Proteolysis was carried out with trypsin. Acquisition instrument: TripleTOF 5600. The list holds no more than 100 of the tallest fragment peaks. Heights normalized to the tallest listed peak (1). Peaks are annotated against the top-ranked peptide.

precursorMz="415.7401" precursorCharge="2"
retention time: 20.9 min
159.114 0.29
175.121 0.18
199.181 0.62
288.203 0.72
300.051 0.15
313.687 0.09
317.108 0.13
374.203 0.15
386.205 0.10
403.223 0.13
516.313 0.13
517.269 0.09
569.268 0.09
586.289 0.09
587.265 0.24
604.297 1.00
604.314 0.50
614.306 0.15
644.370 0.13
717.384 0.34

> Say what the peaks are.
y1 +R at 175.121; y2 +L at 288.203; y3 +D at 403.223; y4 +N at 517.269; y5 +S at 604.297; y6 +I at 717.384; y3-NH3 at 386.205; y5-H2O at 586.289; y5-NH3 at 587.265; a2 at 199.181; internal-SND at 317.108

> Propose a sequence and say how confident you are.
LISNDLR (99%)

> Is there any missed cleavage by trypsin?
Zero.

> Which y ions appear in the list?
y1, y2, y3, y4, y5 and y6.

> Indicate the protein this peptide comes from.
UPF0098 protein YbhB (ybhB, P12994, Escherichia coli), residues 3 to 9.

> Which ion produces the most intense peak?
The identity of the m/z 604.297 peak is y5: the last 5 residues (SNDLR), charge 1+.